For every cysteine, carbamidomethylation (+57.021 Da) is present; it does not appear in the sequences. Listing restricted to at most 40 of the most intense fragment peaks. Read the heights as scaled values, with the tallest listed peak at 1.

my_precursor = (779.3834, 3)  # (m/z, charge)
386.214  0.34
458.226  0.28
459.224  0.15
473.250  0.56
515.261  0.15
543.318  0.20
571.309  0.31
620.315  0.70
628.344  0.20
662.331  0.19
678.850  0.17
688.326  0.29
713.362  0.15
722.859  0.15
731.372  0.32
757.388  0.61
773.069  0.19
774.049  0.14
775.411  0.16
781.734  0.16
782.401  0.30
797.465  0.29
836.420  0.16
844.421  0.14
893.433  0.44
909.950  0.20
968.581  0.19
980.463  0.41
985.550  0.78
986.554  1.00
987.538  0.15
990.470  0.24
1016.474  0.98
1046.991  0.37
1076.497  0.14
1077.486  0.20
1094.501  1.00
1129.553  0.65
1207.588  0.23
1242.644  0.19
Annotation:
386.214: y3 +PNR
473.250: y4 +S
620.315: y5 +F
893.433: y7 +LC
980.463: y8 +S
1094.501: y9 +N
1207.588: y10 +I
515.261: b4
628.344: b5 +L
757.388: b6 +E
844.421: b7 +S
1016.474: b9 +GD
1129.553: b10 +I
1242.644: b11 +I
678.850: b12++ +N
1076.497: y9-H2O
1077.486: y9-NH3
713.362: b13-H2O++
Rank 1: HLYTLESGDIINSLCFSPNR (firm)
Elemental formula: C102H158N28O33S; Share of listed intensity explained: 54%; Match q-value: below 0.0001; Residues the ladder does not order: H1-T4, G8-D9, L14-C15, P18-R20
Further peaks fit a co-eluting peptide: LTDQLPLIIVCDR (2+), giving b4 458.226, b5 571.309, y5 662.331, y6 775.411, y8 985.550

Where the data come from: organism=Adineta vaga. Sample details: material: whole animal soluble protein extract. Digested with trypsin. Data were collected on timsTOF Pro.